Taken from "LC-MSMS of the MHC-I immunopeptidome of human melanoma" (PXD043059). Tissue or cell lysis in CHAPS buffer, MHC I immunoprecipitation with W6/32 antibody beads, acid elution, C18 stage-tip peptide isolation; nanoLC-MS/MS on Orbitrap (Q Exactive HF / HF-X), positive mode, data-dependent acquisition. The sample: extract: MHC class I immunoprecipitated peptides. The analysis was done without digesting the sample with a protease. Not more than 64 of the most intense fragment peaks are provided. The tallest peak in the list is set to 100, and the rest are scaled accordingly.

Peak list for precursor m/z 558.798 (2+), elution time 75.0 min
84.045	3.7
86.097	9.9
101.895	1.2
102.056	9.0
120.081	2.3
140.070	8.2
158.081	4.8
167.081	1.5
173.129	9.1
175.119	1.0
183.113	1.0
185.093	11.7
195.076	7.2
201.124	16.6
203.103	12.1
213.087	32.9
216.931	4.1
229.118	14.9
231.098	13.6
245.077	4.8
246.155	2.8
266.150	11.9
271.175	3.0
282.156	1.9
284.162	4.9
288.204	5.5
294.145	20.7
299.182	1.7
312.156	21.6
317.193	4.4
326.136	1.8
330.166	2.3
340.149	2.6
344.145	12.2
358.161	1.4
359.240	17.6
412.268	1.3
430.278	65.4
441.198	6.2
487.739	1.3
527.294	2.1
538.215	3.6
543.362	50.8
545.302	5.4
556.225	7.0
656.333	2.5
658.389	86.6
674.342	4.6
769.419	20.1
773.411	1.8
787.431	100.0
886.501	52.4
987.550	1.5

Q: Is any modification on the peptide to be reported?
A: No reportable modification.

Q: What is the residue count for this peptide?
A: It has 10 residues.

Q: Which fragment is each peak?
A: 288.204 y_2+ | 359.240 y_3+ | 430.278 y_4+ | 543.362 y_5+ | 658.389 y_6+ | 787.431 y_7+ | 886.501 y_8+ | 987.550 y_9+ | 231.098 b_2+ | 330.166 b_3+ | 271.175 y_2-NH3+ | 412.268 y_4-H2O+ | 769.419 y_7-H2O+ | 213.087 b_2-H2O+ | 312.156 b_3-H2O+ | 441.198 b_4-H2O+ | 556.225 b_5-H2O+ | 102.056 a_1+ | 203.103 a_2+ | 173.129 int(TV-CO) | 183.113 int(TV-H2O) | 201.124 int(TV) | 229.118 int(VE) | 245.077 int(ED) | 299.182 int(AAR) | 326.136 int(VED-H2O) | 340.149 int(EDI-H2O) | 344.145 int(VED) | 358.161 int(EDI) | 84.045 immonium E-H2O | 86.097 immonium L/I

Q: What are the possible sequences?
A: ETVEDIAARL
Confidence: high, 99%

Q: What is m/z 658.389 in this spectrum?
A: The m/z 658.389 peak is y_6+, meaning the last 6 residues (DIAARL), charge 1+.